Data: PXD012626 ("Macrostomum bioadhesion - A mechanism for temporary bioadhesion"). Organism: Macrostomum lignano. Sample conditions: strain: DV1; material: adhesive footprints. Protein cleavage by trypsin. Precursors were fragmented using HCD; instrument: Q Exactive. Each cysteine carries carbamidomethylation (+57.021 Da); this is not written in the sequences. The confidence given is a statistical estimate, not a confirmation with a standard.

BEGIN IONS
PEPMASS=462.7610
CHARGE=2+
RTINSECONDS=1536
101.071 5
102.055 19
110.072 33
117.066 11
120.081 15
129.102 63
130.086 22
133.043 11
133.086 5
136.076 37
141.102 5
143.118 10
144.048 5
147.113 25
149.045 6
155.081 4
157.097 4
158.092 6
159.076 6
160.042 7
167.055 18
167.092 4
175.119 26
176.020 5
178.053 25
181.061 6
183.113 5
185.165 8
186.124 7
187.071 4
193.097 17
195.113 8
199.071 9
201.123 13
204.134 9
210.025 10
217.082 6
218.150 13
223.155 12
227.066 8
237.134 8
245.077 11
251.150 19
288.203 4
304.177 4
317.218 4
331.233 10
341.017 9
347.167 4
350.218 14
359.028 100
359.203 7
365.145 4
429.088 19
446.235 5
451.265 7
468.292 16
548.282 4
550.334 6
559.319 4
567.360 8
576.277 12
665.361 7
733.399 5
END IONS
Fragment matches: 147.113: y1, 218.150: y2, 331.233: y3, 468.292: y4, 567.360: y5, 245.077: b2, 129.102: y1-H2O, 130.086: y1-NH3, 201.123: y2-NH3, 451.265: y4-NH3, 550.334: y5-NH3, 227.066: b2-H2O, 576.277: b5-H2O, 102.055: a1, 217.082: a2, 350.218: LVH internal, 110.072: H immonium
Peptide candidates:
1. EDLVHIAK [0.99]
Modifications: none | Molecular formula: C41H69N11O13 | Monoisotopic mass: 923.5076 Da | Precursor mass error: -0.2 ppm | Share of listed intensity explained: 35% | Stretches of unproven order: E1-D2